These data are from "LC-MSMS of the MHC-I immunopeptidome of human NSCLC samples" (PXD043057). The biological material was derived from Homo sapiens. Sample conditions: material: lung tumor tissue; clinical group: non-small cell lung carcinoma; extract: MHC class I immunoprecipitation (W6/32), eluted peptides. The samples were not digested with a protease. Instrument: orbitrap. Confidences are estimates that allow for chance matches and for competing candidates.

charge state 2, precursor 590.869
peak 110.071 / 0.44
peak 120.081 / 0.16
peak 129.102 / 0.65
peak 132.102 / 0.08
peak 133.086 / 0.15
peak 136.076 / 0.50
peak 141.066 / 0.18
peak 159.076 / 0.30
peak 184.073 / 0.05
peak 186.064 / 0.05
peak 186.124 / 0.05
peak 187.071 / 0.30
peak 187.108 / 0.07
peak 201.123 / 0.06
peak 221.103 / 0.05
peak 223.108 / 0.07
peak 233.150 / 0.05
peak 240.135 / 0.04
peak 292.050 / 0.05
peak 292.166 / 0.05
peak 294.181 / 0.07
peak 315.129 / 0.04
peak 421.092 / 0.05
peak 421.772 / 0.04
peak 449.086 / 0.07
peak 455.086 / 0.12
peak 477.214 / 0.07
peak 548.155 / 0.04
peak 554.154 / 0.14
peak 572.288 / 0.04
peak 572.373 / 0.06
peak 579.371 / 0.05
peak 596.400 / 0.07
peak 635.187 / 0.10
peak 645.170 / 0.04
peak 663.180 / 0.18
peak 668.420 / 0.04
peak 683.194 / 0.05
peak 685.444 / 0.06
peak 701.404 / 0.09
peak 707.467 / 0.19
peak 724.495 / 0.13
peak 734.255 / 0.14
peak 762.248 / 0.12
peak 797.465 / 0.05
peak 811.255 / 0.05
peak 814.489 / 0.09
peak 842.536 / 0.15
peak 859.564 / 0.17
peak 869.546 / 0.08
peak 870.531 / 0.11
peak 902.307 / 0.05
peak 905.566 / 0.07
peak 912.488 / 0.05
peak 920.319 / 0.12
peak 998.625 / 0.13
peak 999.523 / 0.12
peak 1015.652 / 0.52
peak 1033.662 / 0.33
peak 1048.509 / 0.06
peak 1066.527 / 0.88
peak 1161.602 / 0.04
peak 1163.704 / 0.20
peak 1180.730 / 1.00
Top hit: RRLLGKYKF - secure, 98%
Modifications: none | Formula: C56H93N17O11 | Calculated monoisotopic mass: 1179.7240 Da | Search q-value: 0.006 | From protein: Ubiquitin-conjugating enzyme E2 variant 3 (UEVLD, Q8IX04) | Location: 9-17 | Species: Homo sapiens
Assigned peaks:
peak 110.071 / 0.44 <unknown>
peak 120.081 / 0.16 <imm(F)>
peak 129.102 / 0.65 <unknown>
peak 132.102 / 0.08 <unknown>
peak 133.086 / 0.15 <unknown>
peak 136.076 / 0.50 <imm(Y)>
peak 141.066 / 0.18 <unknown>
peak 159.076 / 0.30 <unknown>
peak 184.073 / 0.05 <unknown>
peak 186.064 / 0.05 <unknown>
peak 186.124 / 0.05 <unknown>
peak 187.071 / 0.30 <unknown>
peak 187.108 / 0.07 <unknown>
peak 201.123 / 0.06 <unknown>
peak 221.103 / 0.05 <unknown>
peak 223.108 / 0.07 <unknown>
peak 233.150 / 0.05 <unknown>
peak 240.135 / 0.04 <unknown>
peak 292.050 / 0.05 <unknown>
peak 292.166 / 0.05 <unknown>
peak 294.181 / 0.07 <y2>
peak 315.129 / 0.04 <unknown>
peak 421.092 / 0.05 <unknown>
peak 421.772 / 0.04 <unknown>
peak 449.086 / 0.07 <unknown>
peak 455.086 / 0.12 <unknown>
peak 477.214 / 0.07 <unknown>
peak 548.155 / 0.04 <unknown>
peak 554.154 / 0.14 <unknown>
peak 572.288 / 0.04 <unknown>
peak 572.373 / 0.06 <unknown>
peak 579.371 / 0.05 <b5-NH3>
peak 596.400 / 0.07 <b5>
peak 635.187 / 0.10 <unknown>
peak 645.170 / 0.04 <unknown>
peak 663.180 / 0.18 <unknown>
peak 668.420 / 0.04 <unknown>
peak 683.194 / 0.05 <unknown>
peak 685.444 / 0.06 <unknown>
peak 701.404 / 0.09 <unknown>
peak 707.467 / 0.19 <b6-NH3>
peak 724.495 / 0.13 <b6>
peak 734.255 / 0.14 <unknown>
peak 762.248 / 0.12 <unknown>
peak 797.465 / 0.05 <unknown>
peak 811.255 / 0.05 <unknown>
peak 814.489 / 0.09 <unknown>
peak 842.536 / 0.15 <unknown>
peak 859.564 / 0.17 <unknown>
peak 869.546 / 0.08 <b7-H2O>
peak 870.531 / 0.11 <b7-NH3>
peak 902.307 / 0.05 <unknown>
peak 905.566 / 0.07 <unknown>
peak 912.488 / 0.05 <unknown>
peak 920.319 / 0.12 <unknown>
peak 998.625 / 0.13 <b8-NH3>
peak 999.523 / 0.12 <unknown>
peak 1015.652 / 0.52 <b8>
peak 1033.662 / 0.33 <unknown>
peak 1048.509 / 0.06 <unknown>
peak 1066.527 / 0.88 <unknown>
peak 1161.602 / 0.04 <unknown>
peak 1163.704 / 0.20 <unknown>
peak 1180.730 / 1.00 <prec>